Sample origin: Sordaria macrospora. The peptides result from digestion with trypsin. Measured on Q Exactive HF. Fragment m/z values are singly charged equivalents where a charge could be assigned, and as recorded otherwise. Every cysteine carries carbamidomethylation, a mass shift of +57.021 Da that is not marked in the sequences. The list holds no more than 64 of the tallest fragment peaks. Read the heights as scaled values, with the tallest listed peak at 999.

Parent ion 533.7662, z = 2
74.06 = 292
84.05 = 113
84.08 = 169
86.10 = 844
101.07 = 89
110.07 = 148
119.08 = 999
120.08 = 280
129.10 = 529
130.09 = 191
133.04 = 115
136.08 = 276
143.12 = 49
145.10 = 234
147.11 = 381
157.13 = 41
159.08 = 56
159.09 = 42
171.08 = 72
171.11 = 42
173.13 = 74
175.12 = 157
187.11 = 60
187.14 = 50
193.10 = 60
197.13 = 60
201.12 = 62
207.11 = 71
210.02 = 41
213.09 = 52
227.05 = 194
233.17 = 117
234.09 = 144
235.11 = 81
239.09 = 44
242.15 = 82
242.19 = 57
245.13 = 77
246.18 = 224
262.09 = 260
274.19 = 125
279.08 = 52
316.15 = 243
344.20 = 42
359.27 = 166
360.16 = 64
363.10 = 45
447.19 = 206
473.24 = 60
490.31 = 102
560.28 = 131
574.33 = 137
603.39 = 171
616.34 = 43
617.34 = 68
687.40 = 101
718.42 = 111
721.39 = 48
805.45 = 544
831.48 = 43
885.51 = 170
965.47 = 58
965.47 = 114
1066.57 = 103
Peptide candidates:
- TCSDLMLVK - 0.99
Error: -1.9 ppm
Explained intensity: 49%
Backbone bonds with an ion: 7 of 8
Source protein: UTP--glucose-1-phosphate uridylyltransferase (SMACR_04810, A0A8S8ZWD4)
Species: Sordaria macrospora
Marked peaks:
74.06,a1
84.08,imm. K-NH3
86.10,imm. L/I
129.10,y1-H2O
130.09,y1-NH3
133.04,imm. C(cam)
147.11,y1
234.09,a2
246.18,y2
262.09,b2
316.15,int. SDL
344.20,int. MLV
359.27,y3
360.16,int. DLM
363.10,int. CSD
447.19,int. SDLM
490.31,y4
603.39,y5
718.42,y6
805.45,y7